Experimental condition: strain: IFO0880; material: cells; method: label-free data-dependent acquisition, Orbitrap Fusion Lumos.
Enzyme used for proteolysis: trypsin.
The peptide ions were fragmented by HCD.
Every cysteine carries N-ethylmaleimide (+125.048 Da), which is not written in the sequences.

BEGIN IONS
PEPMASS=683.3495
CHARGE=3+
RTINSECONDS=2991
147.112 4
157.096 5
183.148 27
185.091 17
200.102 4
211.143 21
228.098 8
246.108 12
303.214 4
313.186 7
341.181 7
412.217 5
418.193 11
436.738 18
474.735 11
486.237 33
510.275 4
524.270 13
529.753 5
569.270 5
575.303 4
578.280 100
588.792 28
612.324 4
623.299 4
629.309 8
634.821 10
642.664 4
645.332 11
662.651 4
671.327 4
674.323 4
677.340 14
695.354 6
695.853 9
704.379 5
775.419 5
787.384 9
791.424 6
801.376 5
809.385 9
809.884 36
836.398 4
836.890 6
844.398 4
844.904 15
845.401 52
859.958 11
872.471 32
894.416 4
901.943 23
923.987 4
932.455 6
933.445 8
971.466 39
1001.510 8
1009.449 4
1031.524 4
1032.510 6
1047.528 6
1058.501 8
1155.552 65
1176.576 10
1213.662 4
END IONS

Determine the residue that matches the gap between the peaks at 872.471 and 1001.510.
The residue mass of glutamate (E) is 129.043, which matches the gap of 129.039.

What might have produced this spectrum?
NSQHRPDLVEPALDDTLK
Estimated confidence: 99%
Alternatives: none found

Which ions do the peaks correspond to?
| m/z | ion |
|---|---|
| 147.112 | y1 |
| 704.379 | y6 |
| 775.419 | y7 |
| 872.471 | y8 |
| 436.738 | y8^2+ |
| 1001.510 | y9 |
| 1213.662 | y11 |
| 791.424 | y14^2+ |
| 859.958 | y15^2+ |
| 923.987 | y16^2+ |
| 645.332 | y17^3+ |
| 623.299 | b5 |
| 418.193 | b7^2+ |
| 474.735 | b8^2+ |
| 1047.528 | b9 |
| 524.270 | b9^2+ |
| 1176.576 | b10 |
| 588.792 | b10^2+ |
| 844.398 | b15^2+ |
| 677.340 | parent-18^3+ |